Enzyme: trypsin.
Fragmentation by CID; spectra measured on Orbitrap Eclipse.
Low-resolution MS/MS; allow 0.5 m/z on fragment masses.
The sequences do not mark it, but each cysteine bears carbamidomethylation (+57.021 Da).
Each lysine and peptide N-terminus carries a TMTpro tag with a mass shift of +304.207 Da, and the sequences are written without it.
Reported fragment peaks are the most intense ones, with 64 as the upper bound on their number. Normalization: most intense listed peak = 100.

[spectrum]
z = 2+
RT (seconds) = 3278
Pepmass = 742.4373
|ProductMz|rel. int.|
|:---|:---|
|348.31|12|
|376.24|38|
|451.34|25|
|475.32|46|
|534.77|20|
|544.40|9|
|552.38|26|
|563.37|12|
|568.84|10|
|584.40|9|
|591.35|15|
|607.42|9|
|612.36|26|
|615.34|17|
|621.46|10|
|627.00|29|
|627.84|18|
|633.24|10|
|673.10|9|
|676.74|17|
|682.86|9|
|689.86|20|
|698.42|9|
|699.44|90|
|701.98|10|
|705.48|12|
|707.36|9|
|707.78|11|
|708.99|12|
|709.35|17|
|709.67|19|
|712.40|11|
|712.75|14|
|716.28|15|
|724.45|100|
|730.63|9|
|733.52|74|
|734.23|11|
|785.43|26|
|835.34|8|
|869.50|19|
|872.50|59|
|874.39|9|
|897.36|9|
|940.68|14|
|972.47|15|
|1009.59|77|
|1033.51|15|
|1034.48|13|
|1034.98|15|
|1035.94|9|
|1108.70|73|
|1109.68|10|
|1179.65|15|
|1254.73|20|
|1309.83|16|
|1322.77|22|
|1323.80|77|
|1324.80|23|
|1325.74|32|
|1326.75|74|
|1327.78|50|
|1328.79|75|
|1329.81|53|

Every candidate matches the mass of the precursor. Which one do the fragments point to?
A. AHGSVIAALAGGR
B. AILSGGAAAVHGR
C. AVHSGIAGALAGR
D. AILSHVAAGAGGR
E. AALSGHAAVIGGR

Answer: C

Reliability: 99%
Peak labels: 544.40 [y6+], 615.34 [y7+], 785.43 [y9+], 872.50 [y10+], 1009.59 [y11+], 1108.70 [y12+], 376.24 [b1+], 475.32 [b2+], 612.36 [b3+], 699.44 [b4+], 869.50 [b6+], 940.68 [b7+], 627.00 [b11++], 1309.83 [b12+], 348.31 [a1+], 584.40 [a3+], 733.52 [prec-H2O++], 1109.68 [y12+ isotope]